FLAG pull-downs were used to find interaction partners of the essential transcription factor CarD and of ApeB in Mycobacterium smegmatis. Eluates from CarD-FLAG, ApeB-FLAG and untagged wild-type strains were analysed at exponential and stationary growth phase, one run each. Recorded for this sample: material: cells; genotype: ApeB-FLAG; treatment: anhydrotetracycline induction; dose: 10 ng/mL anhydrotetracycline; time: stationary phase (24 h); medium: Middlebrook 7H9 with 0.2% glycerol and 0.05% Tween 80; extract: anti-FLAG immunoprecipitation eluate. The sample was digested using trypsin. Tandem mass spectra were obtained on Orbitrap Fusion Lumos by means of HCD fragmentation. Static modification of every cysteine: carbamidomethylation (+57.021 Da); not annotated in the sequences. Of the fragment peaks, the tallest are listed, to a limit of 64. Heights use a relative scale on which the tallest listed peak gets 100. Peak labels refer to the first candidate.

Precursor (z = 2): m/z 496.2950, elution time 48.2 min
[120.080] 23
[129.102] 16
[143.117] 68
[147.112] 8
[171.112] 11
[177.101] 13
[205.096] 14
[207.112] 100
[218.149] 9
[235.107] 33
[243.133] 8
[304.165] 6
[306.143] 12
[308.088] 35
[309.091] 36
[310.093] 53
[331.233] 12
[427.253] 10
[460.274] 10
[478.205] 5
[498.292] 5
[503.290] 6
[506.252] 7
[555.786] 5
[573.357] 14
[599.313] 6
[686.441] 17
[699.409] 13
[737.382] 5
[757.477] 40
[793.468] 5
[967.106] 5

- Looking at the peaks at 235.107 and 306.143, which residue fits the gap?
  Between the peaks lies a gap of 71.036, matching alanine (A), for which the residue mass is 71.037.

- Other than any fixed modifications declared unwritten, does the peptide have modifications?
  Negative.

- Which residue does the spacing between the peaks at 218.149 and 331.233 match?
  The gap is 113.084, which matches leucine or isoleucine (L/I), residue mass 113.084.

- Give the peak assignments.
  [(147.112, "y1"), (218.149, "y2"), (331.233, "y3"), (460.274, "y4"), (573.357, "y5"), (686.441, "y6"), (757.477, "y7"), (235.107, "b2"), (306.143, "b3"), (129.102, "y1-H2O"), (207.112, "a2"), (243.133, "int IE"), (427.253, "int ALIE"), (120.080, "Imm-F")]

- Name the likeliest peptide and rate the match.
  SFALIEIAK
How sure: 0.99

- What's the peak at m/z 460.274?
  mz=460.274; ion=y4; description=the last 4 residues (EIAK), charge 1+